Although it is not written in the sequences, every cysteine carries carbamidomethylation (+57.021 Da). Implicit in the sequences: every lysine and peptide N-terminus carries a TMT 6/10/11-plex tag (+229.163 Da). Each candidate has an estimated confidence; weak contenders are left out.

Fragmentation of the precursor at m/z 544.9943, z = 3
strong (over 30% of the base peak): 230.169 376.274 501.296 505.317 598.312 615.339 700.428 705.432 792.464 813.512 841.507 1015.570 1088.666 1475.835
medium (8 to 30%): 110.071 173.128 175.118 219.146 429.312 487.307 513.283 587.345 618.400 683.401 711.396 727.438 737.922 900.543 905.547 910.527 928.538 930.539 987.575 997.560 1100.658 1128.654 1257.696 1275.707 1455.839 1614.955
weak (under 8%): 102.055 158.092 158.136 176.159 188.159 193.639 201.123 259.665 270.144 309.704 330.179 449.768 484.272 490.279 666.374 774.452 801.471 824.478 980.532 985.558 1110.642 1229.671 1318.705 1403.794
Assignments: 376.274 -> y1+ | 505.317 -> y2+ | 618.400 -> y3+ | 309.704 -> y3++ | 705.432 -> y4+ | 792.464 -> y5+ | 905.547 -> y6+ | 193.639 -> b1++ | 501.296 -> b2+ | 615.339 -> b3+ | 841.507 -> b5+ | 928.538 -> b6+ | 1015.570 -> b7+ | 1128.654 -> b8+ | 1257.696 -> b9+ | 487.307 -> y2-H2O+ | 774.452 -> y5-H2O+ | 484.272 -> b2-NH3+ | 598.312 -> b3-NH3+ | 711.396 -> b4-NH3+ | 824.478 -> b5-NH3+ | 910.527 -> b6-H2O+ | 997.560 -> b7-H2O+ | 1110.642 -> b8-H2O+ | 587.345 -> a3+ | 813.512 -> a5+ | 900.543 -> a6+ | 987.575 -> a7+ | 1100.658 -> a8+ | 173.128 -> LS-CO internal | 201.123 -> LS internal | 102.055 -> Imm-E | 230.169 -> cleaved tag
Match: RDNILSSIEK
Match confidence: 99%
Molecular formula: C65[13C]8H127N17[15N]2O22; Calculated mass: 1631.9612 Da; Intensity explained: 63%; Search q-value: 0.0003; Neutral mass: 1631.961 Da

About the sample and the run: Sample from Nematostella vectensis. Sample conditions: material: decellularized mesoglea (extracellular matrix). The peptides result from digestion with trypsin. The data come from Q Exactive.